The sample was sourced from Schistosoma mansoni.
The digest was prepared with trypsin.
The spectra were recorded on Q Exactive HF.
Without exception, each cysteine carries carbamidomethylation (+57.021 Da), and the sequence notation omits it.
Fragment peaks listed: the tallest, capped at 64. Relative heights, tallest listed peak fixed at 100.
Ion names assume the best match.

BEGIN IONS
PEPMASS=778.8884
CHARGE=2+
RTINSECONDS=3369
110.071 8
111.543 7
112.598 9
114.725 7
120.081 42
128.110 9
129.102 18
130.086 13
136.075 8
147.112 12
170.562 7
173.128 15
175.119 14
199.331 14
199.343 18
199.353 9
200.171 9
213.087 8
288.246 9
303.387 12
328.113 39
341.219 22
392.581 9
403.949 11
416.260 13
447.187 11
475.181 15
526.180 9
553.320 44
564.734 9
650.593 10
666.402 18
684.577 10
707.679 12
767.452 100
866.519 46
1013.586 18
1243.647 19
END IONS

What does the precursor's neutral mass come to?
Multiplying (m/z − 1.00728) by 2 gives a neutral mass of 1555.762 Da.

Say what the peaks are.
  110.071 H immonium
  120.081 F immonium
  175.119 y1
  213.087 int. DP
  328.113 int. DPD
  416.260 y4
  475.181 int. PDDF
  526.180 b5-H2O
  553.320 y5
  666.402 y6
  767.452 y7
  866.519 y8
  1013.586 y9
  1243.647 y11

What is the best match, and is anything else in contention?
{"TDPDDFVTLHALGR": "99%"}

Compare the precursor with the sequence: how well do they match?
The theoretical m/z is 778.8888, which gives an error of -0.5 ppm.

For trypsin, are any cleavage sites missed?
No, none.

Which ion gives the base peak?
Ion y7 is the peak at m/z 767.452: the last 7 residues (TLHALGR), charge 1+.

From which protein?
Regulator of microtubule dynamics protein 1 (A0A3Q0KIZ5), residues 119 to 132.